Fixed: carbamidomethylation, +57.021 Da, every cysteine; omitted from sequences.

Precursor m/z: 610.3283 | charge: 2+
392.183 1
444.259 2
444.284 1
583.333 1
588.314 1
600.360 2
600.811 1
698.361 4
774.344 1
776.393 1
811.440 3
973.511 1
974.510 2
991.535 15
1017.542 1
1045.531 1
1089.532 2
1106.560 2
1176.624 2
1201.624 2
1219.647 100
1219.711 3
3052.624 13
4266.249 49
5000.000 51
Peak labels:
m/z 444.259: y(4)
m/z 600.360: y(5)
m/z 991.535: y(8)
m/z 1106.560: y(9)
m/z 392.183: b(3)
m/z 776.393: b(6)
m/z 974.510: b(8)
m/z 1045.531: b(9)
m/z 583.333: y(5)-NH3
m/z 698.361: y(6)-NH3
m/z 811.440: y(7)-NH3
m/z 1089.532: y(9)-NH3
m/z 1017.542: a(9)
m/z 1219.647: prec
Leading candidate: IDYLDRPTAR
Posterior probability: 90%
Modifications: none | Chemical formula: C53H86N16O17 | Precursor error: +5.2 ppm | Bonds covered: 7 of 9 | Observed mass: 1218.642 Da | Residues the ladder does not order: L4-D5, P7-T8

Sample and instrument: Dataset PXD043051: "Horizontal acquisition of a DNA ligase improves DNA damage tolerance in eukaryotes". The sample comes from Adineta vaga. The sample: material: whole animal soluble protein extract. Protein cleavage by trypsin. Note that the instrument was timsTOF Pro.